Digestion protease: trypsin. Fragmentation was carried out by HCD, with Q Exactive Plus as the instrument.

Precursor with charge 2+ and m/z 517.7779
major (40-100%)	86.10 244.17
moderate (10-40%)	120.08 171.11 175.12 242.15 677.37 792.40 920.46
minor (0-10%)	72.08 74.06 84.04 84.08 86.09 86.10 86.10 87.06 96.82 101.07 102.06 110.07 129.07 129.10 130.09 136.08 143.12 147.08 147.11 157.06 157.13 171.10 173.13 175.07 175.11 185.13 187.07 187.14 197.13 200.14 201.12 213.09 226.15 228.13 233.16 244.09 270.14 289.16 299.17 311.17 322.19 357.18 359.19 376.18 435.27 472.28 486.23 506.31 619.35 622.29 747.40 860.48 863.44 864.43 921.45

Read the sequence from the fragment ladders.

For precursor m/z 517.7779 and charge 2+: neutral mass 1033.541 Da.

y series, reading in from the C-terminus, initial value water plus a proton (19.018):
y1 147.11: +128.09 = K
y2 244.17: +97.06 = P
y3 359.19: +115.02 = D
y4 472.28: +113.09 = L/I
y5 619.35: +147.07 = F
y6 747.40: +128.05 = Q
y7 860.48: +113.08 = L/I
From the end of the y ladder to the whole peptide (MH+): 174.07 = maybe S + S

These singly charged ions give only part of the sequence: <gap 174.07>LQFLDPK. I and L are not distinguished.

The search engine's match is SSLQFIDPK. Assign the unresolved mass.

174.07: SS, 174.064 by calculation
Its calculated mass is 1033.544 Da, and the precursor gives 1033.541.

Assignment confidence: 98%
Marked peaks:
y(1)	147.11
y(2)	244.17
y(3)	359.19
y(4)	472.28
y(5)	619.35
y(6)	747.40
y(7)	860.48
b(2)	175.07
y(1)-H2O	129.10
y(1)-NH3	130.09
y(2)-H2O	226.15
b(2)-H2O	157.06
b(3)-H2O	270.14
a(2)	147.08
int(SL-CO)	173.13
int(SL)	201.12
int(DP)	213.09
int(FID)	376.18
Imm-Q-NH3	84.04
Imm-K-NH3	84.08
Imm-L/I	86.10
Imm-Q	101.07
Imm-F	120.08
Probably mixed in: LGADGNALFR, 2+, precursor 517.27. Ions: b(2) 171.11, y(1) 175.12, b(3) 242.15, y(2) 322.19, b(4) 357.18, y(3) 435.27, y(4) 506.31, y(6) 677.37, y(7) 792.40, y(8) 863.44, y(9) 920.46